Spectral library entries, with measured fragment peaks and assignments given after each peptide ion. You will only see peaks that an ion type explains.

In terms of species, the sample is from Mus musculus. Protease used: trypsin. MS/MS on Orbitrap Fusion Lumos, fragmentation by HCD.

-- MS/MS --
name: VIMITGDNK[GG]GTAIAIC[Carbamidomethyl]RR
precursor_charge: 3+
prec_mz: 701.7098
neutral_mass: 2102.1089
#MZ	relative abundance	annotation
175.118	4.03	y1
185.164	25.63	a2
213.159	18.46	b2
217.136	9.54	int IM-CO
245.131	4.22	int IM
344.199	7.66	b3
509.288	2.17	y9^2
563.286	3.59	b10-H2O^2
687.376	18.66	y11^2
696.041	2.86	precursor-NH3^3
744.887	5.57	y12^2
773.399	23.08	y13^2
814.919	2.54	y14-H2O^2
815.403	8.72	y14-NH3^2
823.922	69.19	y14^2
880.466	32.89	y15^2
880.961	41.06	y15^2 13C
936.985	2.68	y16-H2O^2
937.480	5.30	y16-NH3^2
945.990	78.03	y16^2
946.485	100.00	y16^2 13C
1000.528	9.69	y9-NH3
1002.525	6.38	y17^2
Match probability: 99%

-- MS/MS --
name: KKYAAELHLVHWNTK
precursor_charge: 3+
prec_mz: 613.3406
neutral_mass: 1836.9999
#MZ	relative abundance	annotation
147.113	8.64	y1
251.149	9.18	int LH
257.197	10.60	b2
362.204	12.50	y3
449.256	10.20	y7^2
471.264	20.92	b8^2
517.785	12.13	y8^2
527.812	12.35	b9^2
548.285	24.76	y4
574.324	15.68	y9^2
607.672	24.35	precursor-NH3^3
608.003	30.07	precursor-NH3^3 13C
645.869	10.26	b11^2
685.342	41.84	y5
691.379	14.26	b6
709.887	21.70	y12^2
782.405	12.19	y13-H2O^2
782.913	14.92	y13-NH3^2
784.416	40.34	y6
791.415	80.48	y13^2
791.921	100.00	y13^2 13C
804.471	13.71	b7
855.471	48.95	y14^2
897.503	45.51	y7
1034.557	24.27	y8
1147.640	10.03	y9
Match probability: 99%

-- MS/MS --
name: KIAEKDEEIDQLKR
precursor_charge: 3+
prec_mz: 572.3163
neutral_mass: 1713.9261
#MZ	relative abundance	annotation
175.118	15.75	y1
303.215	7.68	y2
330.194	6.11	y5^2
386.738	7.12	y6^2
416.298	7.35	y3
506.774	6.03	y8-H2O^2
544.358	22.05	y4
566.309	8.56	precursor-H2O^3
566.643	48.22	precursor-NH3^3
566.974	64.74	precursor-NH3^3 13C
586.292	6.41	b10^2
637.344	23.51	y10^2
659.385	43.60	y5
692.865	6.55	y11-H2O^2
701.862	9.13	y11^2
702.364	9.44	y11^2 13C
706.869	5.85	b12^2
728.372	8.99	y12-H2O^2
728.874	10.67	y12-NH3^2
737.384	92.86	y12^2
737.879	100.00	y12^2 13C
772.468	20.97	y6
785.414	7.65	y13-NH3^2
793.925	54.42	y13^2
794.424	65.24	y13^2 13C
901.509	14.37	y7
943.470	9.50	b8
1030.546	10.33	y8
1145.574	21.90	y9
Match probability: 99%